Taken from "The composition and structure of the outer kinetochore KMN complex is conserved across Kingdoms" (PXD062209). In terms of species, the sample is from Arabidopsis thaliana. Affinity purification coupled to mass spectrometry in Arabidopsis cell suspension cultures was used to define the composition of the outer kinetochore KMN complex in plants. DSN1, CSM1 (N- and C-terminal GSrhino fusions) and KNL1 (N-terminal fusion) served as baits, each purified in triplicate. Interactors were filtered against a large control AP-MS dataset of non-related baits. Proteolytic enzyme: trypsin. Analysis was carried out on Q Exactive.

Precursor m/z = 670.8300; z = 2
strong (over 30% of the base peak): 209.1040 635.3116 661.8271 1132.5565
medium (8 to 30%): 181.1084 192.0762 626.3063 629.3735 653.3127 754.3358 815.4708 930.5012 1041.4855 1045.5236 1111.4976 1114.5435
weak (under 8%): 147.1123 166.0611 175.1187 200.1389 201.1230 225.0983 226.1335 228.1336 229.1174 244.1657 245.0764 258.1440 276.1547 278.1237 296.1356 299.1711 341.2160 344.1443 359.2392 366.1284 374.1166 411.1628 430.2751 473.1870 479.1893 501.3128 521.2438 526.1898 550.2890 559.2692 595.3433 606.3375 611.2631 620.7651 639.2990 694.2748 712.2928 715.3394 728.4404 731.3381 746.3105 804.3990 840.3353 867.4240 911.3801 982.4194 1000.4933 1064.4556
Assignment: AHSDDSVQAAAIR, confident, 99%
PTMs: none
Calculated mass: 1339.6480 Da
Error: -1.9 ppm
Intensity explained: 66%
Bond coverage: 11 of 12
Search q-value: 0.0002
Measured neutral mass: 1339.645 Da
Assignments:
ion	m/z
y_1+	175.1187
a_2+	181.1084
int(VQ-CO)	200.1389
b_2+	209.1040
int(HS)	225.0983
int(VQ)	228.1336
b_3-H2O+	278.1237
b_3+	296.1356
int(VQA)	299.1711
y_3+	359.2392
b_4+	411.1628
y_4+	430.2751
y_5+	501.3128
b_5+	526.1898
y_12-H2O++	626.3063
y_6+	629.3735
y_12++	635.3116
precursor-H2O++	661.8271
b_7-H2O+	694.2748
b_7+	712.2928
y_7+	728.4404
y_8+	815.4708
b_8+	840.3353
b_9+	911.3801
y_9+	930.5012
b_10+	982.4194
y_10+	1045.5236
y_11-H2O+	1114.5435
y_11+	1132.5565